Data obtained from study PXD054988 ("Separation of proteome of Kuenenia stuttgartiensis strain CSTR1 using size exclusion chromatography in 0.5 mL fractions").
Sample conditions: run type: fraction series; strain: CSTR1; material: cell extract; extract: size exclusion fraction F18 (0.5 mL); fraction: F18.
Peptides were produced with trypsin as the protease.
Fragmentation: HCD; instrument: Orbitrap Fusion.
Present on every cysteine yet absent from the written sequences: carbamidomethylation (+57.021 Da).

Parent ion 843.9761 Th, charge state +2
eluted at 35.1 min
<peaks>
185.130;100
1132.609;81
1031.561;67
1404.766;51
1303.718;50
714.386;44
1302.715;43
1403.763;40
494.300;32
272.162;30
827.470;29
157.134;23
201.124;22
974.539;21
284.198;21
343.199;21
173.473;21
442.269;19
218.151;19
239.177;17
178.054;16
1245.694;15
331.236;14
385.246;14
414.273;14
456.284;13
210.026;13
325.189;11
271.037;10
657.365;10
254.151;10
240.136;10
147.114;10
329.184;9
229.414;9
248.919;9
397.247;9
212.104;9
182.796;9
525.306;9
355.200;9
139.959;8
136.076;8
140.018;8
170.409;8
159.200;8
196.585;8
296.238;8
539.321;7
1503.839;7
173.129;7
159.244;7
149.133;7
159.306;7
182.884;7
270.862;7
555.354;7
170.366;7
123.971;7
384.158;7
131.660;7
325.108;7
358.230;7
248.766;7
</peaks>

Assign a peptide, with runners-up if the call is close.
IAVTGLTGFLGYYLAK - near certain, 99%

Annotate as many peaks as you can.
136.076 (Imm-Y), 147.114 (y1), 157.134 (a2), 185.130 (b2), 201.124 (y2-NH3), 218.151 (y2), 254.151 (int. AVT-H2O), 272.162 (int. AVT), 284.198 (b3), 329.184 (int. AVTG), 331.236 (y3), 384.158 (int. GYY), 385.246 (b4), 414.273 (a5), 442.269 (b5), 494.300 (y4), 555.354 (b6), 657.365 (y5), 714.386 (y6), 827.470 (y7), 974.539 (y8), 1031.561 (y9), 1132.609 (y10), 1245.694 (y11), 1302.715 (y12), 1303.718 (y12 iso1), 1403.763 (y13), 1404.766 (y13 iso1)

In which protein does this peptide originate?
Putative dTDP-glucose 4,6-dehydratase (spcE, Q1Q652, Kuenenia stuttgartiensis), residues 20 to 35.

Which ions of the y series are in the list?
y1, y2, y3, y4, y5, y6, y7, y8, y9, y10, y11, y12 and y13.

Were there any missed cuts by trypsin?
No, none.